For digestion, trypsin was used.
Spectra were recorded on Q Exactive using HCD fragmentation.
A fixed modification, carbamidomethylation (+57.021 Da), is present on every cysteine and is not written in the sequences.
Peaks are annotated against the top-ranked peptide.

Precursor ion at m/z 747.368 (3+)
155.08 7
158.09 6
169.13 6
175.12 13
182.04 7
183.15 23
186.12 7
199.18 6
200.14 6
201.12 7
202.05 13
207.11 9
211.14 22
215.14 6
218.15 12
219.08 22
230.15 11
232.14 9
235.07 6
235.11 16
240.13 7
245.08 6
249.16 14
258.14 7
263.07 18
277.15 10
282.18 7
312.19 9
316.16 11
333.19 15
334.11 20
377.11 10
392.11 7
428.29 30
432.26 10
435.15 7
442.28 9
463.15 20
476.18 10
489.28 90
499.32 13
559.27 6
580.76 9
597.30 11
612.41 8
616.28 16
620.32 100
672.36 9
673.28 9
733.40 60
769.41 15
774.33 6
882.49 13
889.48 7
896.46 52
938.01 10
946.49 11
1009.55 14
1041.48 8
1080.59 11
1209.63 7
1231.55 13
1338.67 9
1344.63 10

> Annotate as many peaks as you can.
y1 +R at 175.12, y2 +G at 232.14, y3 +T at 333.19, y4 +V at 432.26, y5 +G at 489.28, y6 +M at 620.32, y7 +L at 733.40, y8 +Y at 896.46, y9 +L at 1009.55, y10 +A at 1080.59, y11 +E at 1209.63, y12 +E at 1338.67, y16(2+) at 889.48, b2 +AM[+15.9949] at 219.08, b3 +D at 334.11, b4 +E at 463.15, b6 +PI at 673.28, b7 +T at 774.33, b10(2+) +KEE at 580.76, b11 +A at 1231.55, b11(2+) at 616.28, b12 +L at 1344.63, y1-17 at 158.09, y3-17 at 316.16, b2-64 at 155.08, a4 at 435.15, internal PI-28 at 183.15, internal VT at 201.12, internal PI at 211.14, internal IT at 215.14, internal TK at 230.15, internal M[+15.9949]D-28 at 235.07, internal KE-18 at 240.13, internal DE at 245.08, internal LY-28 at 249.16, internal KE at 258.14, internal M[+15.9949]D at 263.07, internal LY at 277.15, internal PIT at 312.19, internal M[+15.9949]DE at 392.11

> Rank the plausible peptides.
AM[+15.9949]DEPITKEEALYLMGVTGR
Probability: 0.99

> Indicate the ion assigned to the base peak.
m/z 620.32 is y6: the last 6 residues (MGVTGR), charge 1+.

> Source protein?
5-amino-6-(D-ribitylamino)uracil--L-tyrosine 4-hydroxyphenyl transferase (cofH, O26911, Methanothermobacter thermautotrophicus), residues 14 to 33.

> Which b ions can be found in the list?
b2, b3, b4, b6, b7, b10, b11 and b12.